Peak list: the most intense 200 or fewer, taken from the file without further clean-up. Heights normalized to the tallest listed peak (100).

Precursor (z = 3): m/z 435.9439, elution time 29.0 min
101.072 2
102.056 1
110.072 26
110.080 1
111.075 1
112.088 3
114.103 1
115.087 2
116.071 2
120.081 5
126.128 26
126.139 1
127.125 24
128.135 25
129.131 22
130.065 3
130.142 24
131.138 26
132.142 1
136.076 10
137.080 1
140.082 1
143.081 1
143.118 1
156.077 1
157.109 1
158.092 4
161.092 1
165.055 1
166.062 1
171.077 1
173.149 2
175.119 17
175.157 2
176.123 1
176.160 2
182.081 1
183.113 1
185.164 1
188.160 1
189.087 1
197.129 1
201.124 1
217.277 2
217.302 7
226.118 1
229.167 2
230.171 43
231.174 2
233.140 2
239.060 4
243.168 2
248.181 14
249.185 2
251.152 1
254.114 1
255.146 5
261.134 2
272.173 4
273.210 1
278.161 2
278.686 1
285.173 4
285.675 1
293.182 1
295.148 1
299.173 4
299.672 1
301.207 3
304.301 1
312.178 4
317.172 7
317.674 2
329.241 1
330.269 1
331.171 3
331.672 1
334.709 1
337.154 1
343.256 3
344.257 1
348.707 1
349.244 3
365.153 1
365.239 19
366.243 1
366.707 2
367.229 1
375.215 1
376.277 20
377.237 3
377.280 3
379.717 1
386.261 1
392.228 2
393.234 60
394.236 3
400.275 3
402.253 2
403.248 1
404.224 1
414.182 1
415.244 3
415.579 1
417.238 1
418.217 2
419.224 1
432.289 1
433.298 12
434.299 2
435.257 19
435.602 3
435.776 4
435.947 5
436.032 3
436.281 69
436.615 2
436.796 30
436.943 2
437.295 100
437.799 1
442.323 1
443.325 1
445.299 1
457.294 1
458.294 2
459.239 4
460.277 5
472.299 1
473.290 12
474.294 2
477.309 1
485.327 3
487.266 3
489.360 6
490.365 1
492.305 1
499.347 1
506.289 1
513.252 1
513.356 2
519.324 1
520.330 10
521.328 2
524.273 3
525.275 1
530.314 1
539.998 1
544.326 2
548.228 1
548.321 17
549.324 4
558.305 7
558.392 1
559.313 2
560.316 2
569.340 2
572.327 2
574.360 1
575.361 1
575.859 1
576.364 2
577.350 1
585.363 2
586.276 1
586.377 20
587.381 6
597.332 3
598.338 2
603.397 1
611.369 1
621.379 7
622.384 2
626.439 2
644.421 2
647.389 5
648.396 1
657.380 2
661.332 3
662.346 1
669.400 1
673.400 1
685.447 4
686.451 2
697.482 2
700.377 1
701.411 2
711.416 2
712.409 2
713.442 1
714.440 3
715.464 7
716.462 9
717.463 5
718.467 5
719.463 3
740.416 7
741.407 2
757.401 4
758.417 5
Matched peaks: 376.277 (y1 +K[+229.1629]); 433.298 (y2 +G); 520.330 (y3 +S); 621.379 (y4 +T); 301.207 (b1 +[+229.1629]-A); 402.253 (b2 +T); 473.290 (b3 +A); 586.377 (b4 +L); 685.447 (b5 +V); 273.210 (a1); 445.299 (a3); 435.947 (p(3+)); 230.171 (cleaved tag); 126.128 (reporter); 127.125 (reporter); 128.135 (reporter); 129.131 (reporter); 130.142 (reporter); 131.138 (reporter); 132.142 (reporter 13C); 231.174 (cleaved tag 13C); 377.280 (y1 13C); 434.299 (y2 13C); 474.294 (b3 13C); 521.328 (y3 13C); 587.381 (b4 13C); 622.384 (y4 13C); 686.451 (b5 13C)
Rank 1: [+229.1629]-ATALVTSGK[+229.1629] 99%
PTMs: a TMT 6/10/11-plex tag on the N-terminus and a TMT 6/10/11-plex tag on K9 | Chemical formula: C52[13C]8H106N12[15N]2O17 | Mass error: +2.2 ppm | Share of listed intensity explained: 30% | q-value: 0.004 | Source protein: Ubiquitin-associated protein 2 (Ubap2, A0A0G2JYI7) | Location: 813-821 | Organism: Rattus norvegicus | Stretches of unproven order: none

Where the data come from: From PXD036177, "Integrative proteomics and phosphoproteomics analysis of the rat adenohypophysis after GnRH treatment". This sample is of Rattus norvegicus origin. Sample conditions: material: adenohypophysis; multiplexed conditions: negative control and GnRH (gonadorelin) treated. Digestion of the proteins employed trypsin. MS/MS on Q Exactive HF, fragmentation by HCD.